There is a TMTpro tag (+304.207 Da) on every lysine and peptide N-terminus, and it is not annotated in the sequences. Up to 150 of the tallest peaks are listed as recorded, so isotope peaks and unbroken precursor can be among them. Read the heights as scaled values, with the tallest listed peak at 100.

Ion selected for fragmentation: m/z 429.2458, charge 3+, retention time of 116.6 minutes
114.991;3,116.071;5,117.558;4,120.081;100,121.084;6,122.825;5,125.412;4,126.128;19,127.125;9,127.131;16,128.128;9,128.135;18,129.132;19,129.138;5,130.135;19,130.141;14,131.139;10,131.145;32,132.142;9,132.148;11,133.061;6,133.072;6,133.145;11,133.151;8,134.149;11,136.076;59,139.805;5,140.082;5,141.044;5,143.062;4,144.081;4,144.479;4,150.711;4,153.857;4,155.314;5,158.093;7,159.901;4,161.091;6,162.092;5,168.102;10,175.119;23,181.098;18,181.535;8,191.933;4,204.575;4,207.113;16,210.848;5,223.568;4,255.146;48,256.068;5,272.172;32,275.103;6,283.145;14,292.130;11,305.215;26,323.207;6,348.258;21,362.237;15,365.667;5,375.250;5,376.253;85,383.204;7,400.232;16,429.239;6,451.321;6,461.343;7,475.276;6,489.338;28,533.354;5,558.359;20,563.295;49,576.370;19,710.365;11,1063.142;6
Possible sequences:
1. ALSFYQPR (0.99)
Modifications: only the fixed ones
Calculated monoisotopic mass: 1284.7151 Da
Precursor error: +0.4 ppm
Bond coverage: 7 of 7
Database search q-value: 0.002
Protein match: Pregnancy zone protein (Pzp, Q61838)
Observed mass: 1284.716 Da
Order not fixed by the main ion series: none
Explained peaks:
120.081	Imm-F
121.084	Imm-F 13C
126.128	reporter
127.125	reporter
127.131	reporter
128.128	reporter
128.135	reporter
129.132	reporter
129.138	reporter
130.135	reporter
130.141	reporter
131.139	reporter
131.145	reporter
132.142	reporter
132.148	reporter
133.145	reporter
133.151	reporter
134.149	reporter
136.076	Imm-Y
158.093	y1-NH3
175.119	y1
255.146	y2-NH3
272.172	y2
292.130	internal-YQ
305.215	tag ion
348.258	a1
376.253	b1
383.204	y3-NH3
400.232	y3
461.343	a2
489.338	b2
558.359	b3-H2O
563.295	y4
576.370	b3
710.365	y5

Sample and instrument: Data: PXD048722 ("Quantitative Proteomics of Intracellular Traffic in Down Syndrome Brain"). Organism(s): Mus musculus. Sample details: strain: Ts65Dn x B6C3F1 offspring; material: cerebral cortex synaptic fraction; extract: Triton-insoluble synaptic fraction. Protease for the digest: trypsin. Acquired on Orbitrap Fusion.